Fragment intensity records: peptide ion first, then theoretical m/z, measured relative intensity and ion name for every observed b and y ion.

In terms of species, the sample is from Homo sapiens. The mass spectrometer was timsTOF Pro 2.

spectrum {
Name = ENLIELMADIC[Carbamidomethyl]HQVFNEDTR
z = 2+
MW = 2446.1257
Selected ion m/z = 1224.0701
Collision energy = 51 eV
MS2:
391.194 : 52% <y3>
470.261 : 84% <b4>
520.236 : 44% <y4>
712.388 : 34% <b6>
1008.474 : 100% <y8>
1029.492 : 49% <b9>
1145.533 : 48% <y9>
1305.564 : 66% <y10>
1418.648 : 80% <y11>
1604.712 : 16% <y13>
}

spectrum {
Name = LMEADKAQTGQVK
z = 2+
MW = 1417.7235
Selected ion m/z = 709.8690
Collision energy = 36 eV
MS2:
374.174 : 53% <b3>
374.240 : 47% <y3>
431.261 : 15% <y4>
532.309 : 58% <y5>
660.367 : 30% <y6>
688.333 : 53% <b6>
731.405 : 88% <y7>
859.500 : 32% <y8>
974.527 : 100% <y9>
988.477 : 39% <b9>
1045.564 : 50% <y10>
1174.606 : 33% <y11>
1272.625 : 15% <b12>
1305.647 : 15% <y12>
}

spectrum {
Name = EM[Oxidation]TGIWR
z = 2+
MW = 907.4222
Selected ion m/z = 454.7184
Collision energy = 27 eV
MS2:
361.198 : 60% <y2>
474.282 : 36% <y3>
531.304 : 100% <y4>
632.352 : 80% <y5>
779.387 : 33% <y6>
}

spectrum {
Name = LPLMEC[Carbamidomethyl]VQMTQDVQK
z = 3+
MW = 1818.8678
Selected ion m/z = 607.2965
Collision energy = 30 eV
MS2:
275.171 : 46% <y2>
324.228 : 56% <b3>
359.690 : 18% <y6++>
374.240 : 16% <y3>
425.210 : 41% <y7++>
455.269 : 16% <b4>
489.267 : 64% <y4>
584.311 : 80% <b5>
617.325 : 16% <y5>
718.373 : 44% <y6>
744.342 : 95% <b6>
843.410 : 56% <b7>
849.413 : 100% <y7>
971.469 : 54% <b8>
977.472 : 18% <y8>
1446.643 : 16% <b12>
}

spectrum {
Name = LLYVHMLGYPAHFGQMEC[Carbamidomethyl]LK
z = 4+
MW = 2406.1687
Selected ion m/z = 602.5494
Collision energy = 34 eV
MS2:
420.228 : 17% <y3>
549.270 : 17% <y4>
575.263 : 32% <y9++>
659.308 : 80% <y11++>
680.311 : 42% <y5>
757.407 : 74% <b6>
865.391 : 55% <y7>
1317.608 : 100% <y11>
}

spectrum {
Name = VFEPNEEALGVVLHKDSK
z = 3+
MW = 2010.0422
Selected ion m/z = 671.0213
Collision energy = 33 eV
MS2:
247.144 : 52% <b2>
349.172 : 77% <y3>
583.848 : 61% <y11++>
614.326 : 84% <y5>
648.370 : 50% <y12++>
727.410 : 48% <y6>
769.912 : 100% <y14++>
818.439 : 55% <y15++>
826.478 : 82% <y7>
956.494 : 77% <y17++>
982.568 : 59% <y9>
1166.689 : 25% <y11>
1185.579 : 86% <b11>
}

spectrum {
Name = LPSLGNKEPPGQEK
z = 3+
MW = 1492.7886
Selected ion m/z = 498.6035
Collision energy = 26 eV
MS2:
298.176 : 39% <b3>
328.174 : 39% <y6++>
461.235 : 100% <y4>
542.275 : 32% <y10++>
558.288 : 19% <y5>
582.325 : 17% <b6>
598.817 : 54% <y11++>
642.333 : 48% <y12++>
655.341 : 43% <y6>
690.859 : 37% <y13++>
1026.521 : 64% <y9>
}